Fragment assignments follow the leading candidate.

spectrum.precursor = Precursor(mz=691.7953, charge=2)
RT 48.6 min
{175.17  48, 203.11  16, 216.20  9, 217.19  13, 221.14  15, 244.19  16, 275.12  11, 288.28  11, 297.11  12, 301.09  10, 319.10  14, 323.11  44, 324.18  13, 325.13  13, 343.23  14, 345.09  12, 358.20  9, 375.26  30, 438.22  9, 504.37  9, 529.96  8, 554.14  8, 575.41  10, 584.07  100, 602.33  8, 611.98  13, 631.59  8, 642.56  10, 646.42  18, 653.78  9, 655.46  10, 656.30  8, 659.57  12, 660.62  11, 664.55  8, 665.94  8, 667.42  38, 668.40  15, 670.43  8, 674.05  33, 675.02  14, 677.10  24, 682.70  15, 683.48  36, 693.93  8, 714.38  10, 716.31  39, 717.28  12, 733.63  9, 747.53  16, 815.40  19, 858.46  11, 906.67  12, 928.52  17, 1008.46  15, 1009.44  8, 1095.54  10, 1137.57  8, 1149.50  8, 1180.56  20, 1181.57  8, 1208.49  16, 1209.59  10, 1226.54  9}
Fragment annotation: 175.17 -> y1+, 716.31 -> b6+, 667.42 -> y5+, 375.26 -> y3+, 1180.56 -> a10+, 1208.49 -> b10+, 1008.46 -> b8+, 221.14 -> b2-H2O+, 682.70 -> p-H2O++, 668.40 -> y5+ 13C, 717.28 -> b6+ 13C, 288.28 -> y2+, 1095.54 -> b9+, 1209.59 -> b10+ 13C, 504.37 -> y4+, 1009.44 -> b8+ 13C
Possible peptides:
#1 SEYQADYESLR plus a sodium ion in place of a proton (+21.982 Da), site not determined | highly likely, 90%

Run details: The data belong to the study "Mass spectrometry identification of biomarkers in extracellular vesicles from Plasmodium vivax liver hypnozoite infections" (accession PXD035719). Sample details: material: plasma extracellular vesicles. enzyme=trypsin. The instrument in this experiment was Orbitrap Fusion Lumos; ions were fragmented by HCD. Fragments were measured at unit resolution, so match them within 0.5 m/z.